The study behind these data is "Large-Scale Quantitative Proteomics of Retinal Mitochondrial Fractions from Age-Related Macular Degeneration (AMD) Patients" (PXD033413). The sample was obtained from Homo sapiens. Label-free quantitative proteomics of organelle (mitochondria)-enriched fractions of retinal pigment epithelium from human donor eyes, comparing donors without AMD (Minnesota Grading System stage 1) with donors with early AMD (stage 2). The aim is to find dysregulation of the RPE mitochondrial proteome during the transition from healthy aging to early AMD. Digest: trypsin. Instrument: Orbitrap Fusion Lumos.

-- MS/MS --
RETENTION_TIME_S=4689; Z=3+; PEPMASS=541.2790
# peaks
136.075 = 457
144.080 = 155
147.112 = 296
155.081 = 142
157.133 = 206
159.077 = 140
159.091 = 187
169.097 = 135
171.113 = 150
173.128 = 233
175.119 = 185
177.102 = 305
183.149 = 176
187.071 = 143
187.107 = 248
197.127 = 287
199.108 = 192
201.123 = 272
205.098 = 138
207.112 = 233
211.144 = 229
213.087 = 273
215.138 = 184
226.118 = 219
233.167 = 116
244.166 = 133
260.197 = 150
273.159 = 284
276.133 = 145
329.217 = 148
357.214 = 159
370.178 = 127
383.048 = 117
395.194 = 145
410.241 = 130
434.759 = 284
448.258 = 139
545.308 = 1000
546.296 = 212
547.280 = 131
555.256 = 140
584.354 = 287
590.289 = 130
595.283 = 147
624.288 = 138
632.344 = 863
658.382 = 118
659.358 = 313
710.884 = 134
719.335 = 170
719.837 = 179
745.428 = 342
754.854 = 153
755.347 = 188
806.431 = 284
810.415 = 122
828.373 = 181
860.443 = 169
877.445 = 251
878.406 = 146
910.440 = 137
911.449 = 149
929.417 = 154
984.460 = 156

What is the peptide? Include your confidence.
VTNGAFTGEISPGMIK
ID confidence: near certain, 99%

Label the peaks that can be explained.
y1	147.112
a2	173.128
b2	201.123
y2	260.197
y5++	273.159
int(GAF)	276.133
y4	448.258
y5	545.308
b6	590.289
y6	632.344
y7	745.428

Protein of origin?
Triosephosphate isomerase (TPI1, P60174), residues 70 to 85.

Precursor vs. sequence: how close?
By calculation the m/z is 541.2800, which means an error of -1.8 ppm.

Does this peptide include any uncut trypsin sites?
Zero missed sites.

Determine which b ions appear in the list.
b2 and b6.